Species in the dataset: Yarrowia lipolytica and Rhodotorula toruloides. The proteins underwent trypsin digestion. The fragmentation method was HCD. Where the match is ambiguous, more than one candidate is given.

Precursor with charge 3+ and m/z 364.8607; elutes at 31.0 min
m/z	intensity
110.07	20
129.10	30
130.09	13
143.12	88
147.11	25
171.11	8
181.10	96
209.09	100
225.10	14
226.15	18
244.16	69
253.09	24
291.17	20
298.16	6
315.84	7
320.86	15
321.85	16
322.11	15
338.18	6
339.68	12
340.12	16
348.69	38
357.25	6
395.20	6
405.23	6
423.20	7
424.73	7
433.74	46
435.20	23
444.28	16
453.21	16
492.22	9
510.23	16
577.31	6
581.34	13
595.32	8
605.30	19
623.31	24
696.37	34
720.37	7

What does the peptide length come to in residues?
Number of residues: 10.

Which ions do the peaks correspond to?
b2-H2O (209.09), internal GI-CO (143.12), y2 (244.16), y8 2+ (433.74), y6 2+ (348.69), y6 (696.37), y1-H2O (129.10), y1 (147.11), internal DH (253.09), imm. H (110.07), y5 2+ (291.17), y2-H2O (226.15), internal DHS (340.12), y9 3+ (321.85), internal IDHS (453.21), y4 (444.28), internal DHS-H2O (322.11), internal HS (225.10), y1-NH3 (130.09), y5 (581.34), y6-H2O 2+ (339.68), internal GI (171.11), y8-H2O 2+ (424.73), internal GIDH (423.20), y7 2+ (405.23), y3 (357.25), internal HSL (338.18)

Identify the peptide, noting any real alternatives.
EPGIDHSLPK
Confidence: confident, 99%
Other contenders: none